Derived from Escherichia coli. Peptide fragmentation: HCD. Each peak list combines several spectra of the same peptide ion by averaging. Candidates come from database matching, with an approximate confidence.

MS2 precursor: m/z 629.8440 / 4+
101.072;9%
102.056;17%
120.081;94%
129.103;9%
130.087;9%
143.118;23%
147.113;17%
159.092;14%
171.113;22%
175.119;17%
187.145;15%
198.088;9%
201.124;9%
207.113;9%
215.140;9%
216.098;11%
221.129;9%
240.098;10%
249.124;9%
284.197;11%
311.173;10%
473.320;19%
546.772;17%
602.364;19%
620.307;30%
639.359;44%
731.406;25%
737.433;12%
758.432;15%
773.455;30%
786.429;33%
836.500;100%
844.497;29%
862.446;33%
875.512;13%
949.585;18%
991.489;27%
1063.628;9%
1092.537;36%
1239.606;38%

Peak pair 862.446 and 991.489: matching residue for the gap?
They sit 129.043 apart, and that matches glutamate (E) (residue mass 129.043).

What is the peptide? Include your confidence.
VALRPLADINTIFTEMEEGKIR (prob. 99%)

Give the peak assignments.
102.056 = imm. E | 120.081 = imm. F | 143.118 = a2 | 171.113 = b2 | 175.119 = y1 | 187.145 = internal TI-CO | 198.088 = internal NT-H2O | 215.140 = internal TI | 216.098 = internal NT | 221.129 = internal FT-CO | 249.124 = internal FT | 284.197 = b3 | 473.320 = y4 | 546.772 = y9^2 | 602.364 = y5 | 620.307 = y10^2 | 731.406 = y6 | 836.500 = b8 | 862.446 = y7 | 949.585 = b9 | 991.489 = y8 | 1063.628 = b10 | 1092.537 = y9 | 1239.606 = y10

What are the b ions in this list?
b2, b3, b8, b9 and b10.

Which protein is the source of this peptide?
Alcohol dehydrogenase, propanol-preferring (adhP, P39451), residues 306 to 327.

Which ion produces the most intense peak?
The ion b8 accounts for m/z 836.500: the first 8 residues (VALRPLAD), charge 1+.